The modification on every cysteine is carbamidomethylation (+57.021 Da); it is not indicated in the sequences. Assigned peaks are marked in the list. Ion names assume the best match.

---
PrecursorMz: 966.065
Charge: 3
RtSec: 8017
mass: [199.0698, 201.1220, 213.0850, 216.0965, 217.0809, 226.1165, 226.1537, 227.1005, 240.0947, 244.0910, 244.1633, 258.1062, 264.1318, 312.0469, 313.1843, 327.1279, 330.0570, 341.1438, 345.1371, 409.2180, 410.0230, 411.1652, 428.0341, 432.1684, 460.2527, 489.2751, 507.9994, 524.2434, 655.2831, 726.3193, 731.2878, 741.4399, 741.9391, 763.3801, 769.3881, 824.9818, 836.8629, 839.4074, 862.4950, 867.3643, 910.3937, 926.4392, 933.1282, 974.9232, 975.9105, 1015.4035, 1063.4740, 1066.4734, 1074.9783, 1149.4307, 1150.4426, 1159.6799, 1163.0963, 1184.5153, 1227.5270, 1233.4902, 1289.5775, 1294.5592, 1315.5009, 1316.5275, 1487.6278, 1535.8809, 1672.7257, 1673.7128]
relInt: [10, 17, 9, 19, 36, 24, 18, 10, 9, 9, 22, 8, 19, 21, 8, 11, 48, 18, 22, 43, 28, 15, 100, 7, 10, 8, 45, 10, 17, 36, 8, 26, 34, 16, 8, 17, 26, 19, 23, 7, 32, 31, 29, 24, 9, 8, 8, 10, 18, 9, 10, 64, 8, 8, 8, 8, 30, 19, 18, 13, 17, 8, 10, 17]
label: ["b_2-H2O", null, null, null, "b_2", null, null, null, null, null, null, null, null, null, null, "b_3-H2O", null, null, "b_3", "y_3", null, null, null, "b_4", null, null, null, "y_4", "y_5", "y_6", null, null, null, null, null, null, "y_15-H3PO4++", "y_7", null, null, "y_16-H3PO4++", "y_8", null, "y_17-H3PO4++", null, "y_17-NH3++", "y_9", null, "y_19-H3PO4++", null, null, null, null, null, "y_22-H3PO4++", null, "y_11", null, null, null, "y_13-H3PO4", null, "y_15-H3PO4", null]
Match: SEQSSMSIEFGQES[+79.9663]PEHSLAMDFSR
How sure: 99%
Monoisotopic mass: 2895.1729 Da; Bond coverage: 11 of 24

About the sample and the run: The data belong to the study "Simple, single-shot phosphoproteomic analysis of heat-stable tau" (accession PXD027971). Species listed for the study: Macaca mulatta and Rattus norvegicus. Recorded for this sample: material: dorsolateral prefrontal cortex; time: 7 years of age; age group: young; extract: heat-stable fraction, TiO2 phosphopeptide enrichment. For digestion, trypsin was used. Data acquired on Q Exactive.